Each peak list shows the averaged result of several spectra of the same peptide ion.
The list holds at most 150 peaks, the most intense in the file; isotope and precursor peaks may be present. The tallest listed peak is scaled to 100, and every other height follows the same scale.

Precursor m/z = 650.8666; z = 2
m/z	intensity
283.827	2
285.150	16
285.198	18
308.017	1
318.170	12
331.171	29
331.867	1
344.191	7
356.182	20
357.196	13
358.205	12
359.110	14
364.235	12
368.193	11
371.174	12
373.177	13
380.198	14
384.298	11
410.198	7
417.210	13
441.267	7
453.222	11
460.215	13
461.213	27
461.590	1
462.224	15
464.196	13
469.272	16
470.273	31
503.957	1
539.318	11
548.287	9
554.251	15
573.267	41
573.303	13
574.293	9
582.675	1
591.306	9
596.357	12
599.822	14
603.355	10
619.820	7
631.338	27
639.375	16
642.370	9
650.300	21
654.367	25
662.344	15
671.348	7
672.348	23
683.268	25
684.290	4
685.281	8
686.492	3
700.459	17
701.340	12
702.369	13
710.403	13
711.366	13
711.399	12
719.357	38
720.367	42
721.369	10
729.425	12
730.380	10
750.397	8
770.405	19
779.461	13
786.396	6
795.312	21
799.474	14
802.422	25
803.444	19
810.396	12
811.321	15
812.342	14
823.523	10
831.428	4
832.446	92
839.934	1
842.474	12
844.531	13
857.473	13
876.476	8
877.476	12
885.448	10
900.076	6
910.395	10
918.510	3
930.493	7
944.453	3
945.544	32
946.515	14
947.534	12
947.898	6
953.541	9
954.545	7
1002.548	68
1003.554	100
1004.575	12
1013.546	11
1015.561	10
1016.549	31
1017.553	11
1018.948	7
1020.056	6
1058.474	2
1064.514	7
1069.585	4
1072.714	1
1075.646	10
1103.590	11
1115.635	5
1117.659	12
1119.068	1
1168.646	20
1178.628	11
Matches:
* ANIGILGAIEW(+15.99)K, 99%
Molecular formula: C60H97N15O17 | Share of listed intensity explained: 24% | Protein: ATP synthase subunit b, chloroplastic (atpF, P48186) | Location: 171-182 | Taxon: Zea mays | Stretches of unproven order: A1-N2, I9-K12
Explained peaks: y7+ 832.45, y9+ 1002.55, y6+ 719.36, y8+ 945.54, y2-H2O+ 331.17, b4+ 356.18, NIG internal 285.15, b7+ 639.38, b5+ 469.27, y5+ 662.34, y4-H2O+ 573.30, b8+ 710.40, y3-H2O+ 460.22, b8+ 13C 711.40, y4+ 591.31, y10+ 1115.64

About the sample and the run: The sample comes from Zea mays. For these spectra the fragmentation method was CID.